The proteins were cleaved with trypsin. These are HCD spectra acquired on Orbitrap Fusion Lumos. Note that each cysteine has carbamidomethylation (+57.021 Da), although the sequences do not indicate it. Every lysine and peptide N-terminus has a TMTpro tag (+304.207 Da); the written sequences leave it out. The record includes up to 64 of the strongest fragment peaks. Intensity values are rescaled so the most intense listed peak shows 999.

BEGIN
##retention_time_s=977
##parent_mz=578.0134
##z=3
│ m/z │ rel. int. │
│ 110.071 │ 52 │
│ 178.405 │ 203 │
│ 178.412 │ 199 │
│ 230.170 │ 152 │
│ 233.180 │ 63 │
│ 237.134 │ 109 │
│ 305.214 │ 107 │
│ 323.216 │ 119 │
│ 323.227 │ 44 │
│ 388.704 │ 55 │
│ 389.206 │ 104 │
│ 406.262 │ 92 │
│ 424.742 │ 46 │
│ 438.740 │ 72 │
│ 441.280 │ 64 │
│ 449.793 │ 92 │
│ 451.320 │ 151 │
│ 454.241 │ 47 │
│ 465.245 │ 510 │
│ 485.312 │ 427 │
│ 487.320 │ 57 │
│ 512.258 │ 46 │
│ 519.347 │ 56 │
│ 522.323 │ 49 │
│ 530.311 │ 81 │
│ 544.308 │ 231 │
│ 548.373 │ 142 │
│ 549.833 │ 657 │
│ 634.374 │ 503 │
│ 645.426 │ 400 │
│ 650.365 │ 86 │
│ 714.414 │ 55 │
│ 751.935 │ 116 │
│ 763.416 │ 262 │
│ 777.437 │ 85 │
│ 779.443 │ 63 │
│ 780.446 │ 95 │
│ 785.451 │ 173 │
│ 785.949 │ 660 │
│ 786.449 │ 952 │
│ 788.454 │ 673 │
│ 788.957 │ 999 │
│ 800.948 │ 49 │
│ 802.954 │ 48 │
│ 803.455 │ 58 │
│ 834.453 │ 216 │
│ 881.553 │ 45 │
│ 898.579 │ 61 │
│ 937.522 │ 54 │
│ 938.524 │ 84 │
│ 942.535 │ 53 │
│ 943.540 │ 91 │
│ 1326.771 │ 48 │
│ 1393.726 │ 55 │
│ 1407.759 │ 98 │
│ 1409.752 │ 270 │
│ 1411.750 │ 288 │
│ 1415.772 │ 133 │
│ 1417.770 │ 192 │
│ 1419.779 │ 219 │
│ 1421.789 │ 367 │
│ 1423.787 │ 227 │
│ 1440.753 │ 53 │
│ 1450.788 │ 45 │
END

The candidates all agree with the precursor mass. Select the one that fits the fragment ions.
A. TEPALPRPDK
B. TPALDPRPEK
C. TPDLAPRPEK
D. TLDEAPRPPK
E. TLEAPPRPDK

Best fit: D

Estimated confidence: 0.99
Assignments:
305.214 → whole tag
323.216 → y3²⁺
406.262 → b1
441.280 → y5-NH3²⁺
449.793 → y5²⁺
451.320 → y1
454.241 → internal EAPR
485.312 → y6²⁺
519.347 → b2
544.308 → b7²⁺
548.373 → y2
549.833 → y7²⁺
634.374 → b3
645.426 → y3
763.416 → b4
834.453 → b5
881.553 → y5-NH3
898.579 → y5
1326.771 → y9